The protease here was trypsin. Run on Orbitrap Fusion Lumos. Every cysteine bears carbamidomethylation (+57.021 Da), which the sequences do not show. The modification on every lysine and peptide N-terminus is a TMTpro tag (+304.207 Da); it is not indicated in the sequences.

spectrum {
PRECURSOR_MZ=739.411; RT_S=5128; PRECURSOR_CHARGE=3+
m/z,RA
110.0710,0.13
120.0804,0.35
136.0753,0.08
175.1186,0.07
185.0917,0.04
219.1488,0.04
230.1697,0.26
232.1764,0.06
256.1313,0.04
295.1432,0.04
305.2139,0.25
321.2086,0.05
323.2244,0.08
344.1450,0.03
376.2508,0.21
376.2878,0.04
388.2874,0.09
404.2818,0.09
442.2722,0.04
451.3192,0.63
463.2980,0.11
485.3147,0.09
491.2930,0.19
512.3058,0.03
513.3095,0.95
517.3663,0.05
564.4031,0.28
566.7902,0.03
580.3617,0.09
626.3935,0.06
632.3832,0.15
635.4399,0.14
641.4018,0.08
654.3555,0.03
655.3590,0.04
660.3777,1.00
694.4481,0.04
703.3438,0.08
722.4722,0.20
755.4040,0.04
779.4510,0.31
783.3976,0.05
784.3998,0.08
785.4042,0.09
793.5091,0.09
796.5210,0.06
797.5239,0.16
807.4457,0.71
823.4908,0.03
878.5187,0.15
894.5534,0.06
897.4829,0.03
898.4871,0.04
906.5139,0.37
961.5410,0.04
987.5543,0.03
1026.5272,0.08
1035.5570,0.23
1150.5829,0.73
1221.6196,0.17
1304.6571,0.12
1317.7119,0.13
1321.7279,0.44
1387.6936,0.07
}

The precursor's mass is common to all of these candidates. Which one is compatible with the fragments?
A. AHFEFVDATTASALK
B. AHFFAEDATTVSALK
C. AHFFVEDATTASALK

Answer: C
Counting the matched b and y ions gives 12 for A, 8 for B and 14 for C.

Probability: 99%
Peaks accounted for:
110.0710 → Imm-H
120.0804 → Imm-F
295.1432 → internal-FF
305.2139 → cleaved tag
344.1450 → internal-VED
376.2508 → b1
451.3192 → y1
485.3147 → a2
513.3095 → b2
564.4031 → y2
566.7902 → b7-18^2+
632.3832 → a3
635.4399 → y3
660.3777 → b3
722.4722 → y4
779.4510 → a4
793.5091 → y5
807.4457 → b4
878.5187 → a5
894.5534 → y6
906.5139 → b5
1035.5570 → b6
1150.5829 → b7
1221.6196 → b8
1304.6571 → b9-18